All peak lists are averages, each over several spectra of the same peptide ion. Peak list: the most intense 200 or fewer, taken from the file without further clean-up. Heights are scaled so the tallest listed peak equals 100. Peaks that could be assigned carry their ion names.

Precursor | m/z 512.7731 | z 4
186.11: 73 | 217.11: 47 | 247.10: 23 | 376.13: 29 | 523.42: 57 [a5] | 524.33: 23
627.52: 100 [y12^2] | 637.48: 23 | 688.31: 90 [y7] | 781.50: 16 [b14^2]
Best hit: RPALILMDELAHSNAPGSR
Confidence: 60%

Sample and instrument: Sample source (organism): Escherichia coli. Ion dissociation was performed by HCD. Fragments were measured at unit resolution, so match them within 0.5 m/z.